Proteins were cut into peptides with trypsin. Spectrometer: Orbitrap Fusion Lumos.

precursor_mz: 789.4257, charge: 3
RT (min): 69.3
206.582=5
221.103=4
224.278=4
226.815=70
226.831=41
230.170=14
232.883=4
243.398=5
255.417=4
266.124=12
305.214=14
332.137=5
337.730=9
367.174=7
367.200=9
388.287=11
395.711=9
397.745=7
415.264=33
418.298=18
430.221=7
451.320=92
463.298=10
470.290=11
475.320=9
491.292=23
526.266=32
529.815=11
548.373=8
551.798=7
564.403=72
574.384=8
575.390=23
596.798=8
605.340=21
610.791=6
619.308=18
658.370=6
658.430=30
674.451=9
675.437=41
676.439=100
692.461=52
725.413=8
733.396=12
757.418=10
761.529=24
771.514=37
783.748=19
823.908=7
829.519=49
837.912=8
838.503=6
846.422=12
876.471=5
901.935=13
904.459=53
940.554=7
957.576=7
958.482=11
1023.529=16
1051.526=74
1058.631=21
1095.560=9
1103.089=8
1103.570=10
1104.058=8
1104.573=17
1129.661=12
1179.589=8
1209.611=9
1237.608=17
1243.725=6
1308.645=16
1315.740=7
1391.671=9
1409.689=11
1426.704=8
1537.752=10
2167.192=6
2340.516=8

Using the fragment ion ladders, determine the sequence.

Precursor m/z 789.4257 at 3+ works out to 2365.255 Da neutral mass.

y series, C-terminal end first, starting from the mass of water plus a proton (19.018):
y1 451.320: +432.302 = K(+304.21)
y2 564.403: +113.083 = L/I
y3 692.461: +128.058 = Q
y4 829.519: +137.058 = H
y5 957.576: +128.057 = Q
y6 1058.631: +101.055 = T
y7 1129.661: +71.030 = A
y8 1315.740: +186.079 = W
Last y ion to MH+: 1050.52 = a stretch of undetermined residues

b ladder, read from the N-terminal end, beginning with a proton (1.007):
b1 491.292: +490.285 = W with the terminal +304.21
b2 605.340: +114.048 = N
b3 733.396: +128.056 = Q
b5 904.459: +171.063 = perhaps G + N (order unknown)
b6 1051.526: +147.067 = F
b7 1237.608: +186.082 = W
b8 1308.645: +71.037 = A
b9 1409.689: +101.044 = T
b10 1537.752: +128.063 = Q

These steps get as far as [TMTpro]-WNQ[gap 171.063]FWATQHQLK[TMTpro], leaving the gaps open. Read L as L or I.

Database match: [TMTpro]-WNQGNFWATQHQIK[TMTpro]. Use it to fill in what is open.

- GN: calculated 171.064, observed 171.063
The peptide's calculated mass is 2365.258 Da.

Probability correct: 99%
Peak assignments: 266.124 = internal-QH; 305.214 = tag ion; 367.174 = internal-TQH; 415.264 = y4++; 451.320 = y1; 463.298 = a1; 491.292 = b1; 529.815 = y6++; 564.403 = y2; 605.340 = b2; 658.370 = y8++; 674.451 = y3-H2O; 675.437 = y3-NH3; 692.461 = y3; 733.396 = b3; 783.748 = parent-NH3+++; 829.519 = y4; 837.912 = b11++; 901.935 = b12++; 904.459 = b5; 940.554 = y5-NH3; 957.576 = y5; 958.482 = b13++; 1023.529 = a6; 1051.526 = b6; 1058.631 = y6; 1129.661 = y7; 1209.611 = a7; 1237.608 = b7; 1308.645 = b8; 1315.740 = y8; 1391.671 = b9-H2O; 1409.689 = b9; 1537.752 = b10